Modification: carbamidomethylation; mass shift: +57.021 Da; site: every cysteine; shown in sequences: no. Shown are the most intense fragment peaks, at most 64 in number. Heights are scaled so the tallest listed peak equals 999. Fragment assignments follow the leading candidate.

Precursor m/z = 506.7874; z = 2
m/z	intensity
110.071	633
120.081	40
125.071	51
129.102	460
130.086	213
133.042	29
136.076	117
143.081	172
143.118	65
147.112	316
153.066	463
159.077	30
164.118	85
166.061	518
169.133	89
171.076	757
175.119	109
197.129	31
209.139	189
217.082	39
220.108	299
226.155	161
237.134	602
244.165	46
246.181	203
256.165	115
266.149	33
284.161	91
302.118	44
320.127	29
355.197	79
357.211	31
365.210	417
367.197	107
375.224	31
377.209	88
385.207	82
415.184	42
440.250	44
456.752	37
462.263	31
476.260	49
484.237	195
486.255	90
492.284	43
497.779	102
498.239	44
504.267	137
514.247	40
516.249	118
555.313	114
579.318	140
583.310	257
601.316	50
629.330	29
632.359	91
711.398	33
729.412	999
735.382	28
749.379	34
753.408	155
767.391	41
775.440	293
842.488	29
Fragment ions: 147.112 -> y1 +K; 246.181 -> y2 +V; 375.224 -> y3 +E; 504.267 -> y4 +E; 632.359 -> y5 +K; 729.412 -> y6 +P; 365.210 -> y6²⁺; 842.488 -> y7 +I; 171.076 -> b2 +[Acetyl]-AG; 284.161 -> b3 +I; 767.391 -> b7; 129.102 -> y1-H2O; 130.086 -> y1-NH3; 357.211 -> y3-H2O; 486.255 -> y4-H2O; 711.398 -> y6-H2O; 153.066 -> b2-H2O; 266.149 -> b3-H2O; 492.284 -> b5-NH3; 749.379 -> b7-H2O; 143.081 -> a2; 256.165 -> a3; 497.779 -> precursor-H2O²⁺; 226.155 -> internal PK; 355.197 -> internal PKE; 484.237 -> internal PKEE; 583.310 -> internal PKEEV
Putative IDs: {"[Acetyl]-AGIPKEEVK": "80%"}

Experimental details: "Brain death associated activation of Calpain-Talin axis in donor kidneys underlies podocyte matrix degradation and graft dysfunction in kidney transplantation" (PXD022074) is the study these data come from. The sample is from Homo sapiens. Recorded for this sample: run type: fraction series; material: kidney cortex biopsy, pooled; fraction: gel slice 15. Digestion: trypsin. The mass spectrometer used for acquisition was Q Exactive HF.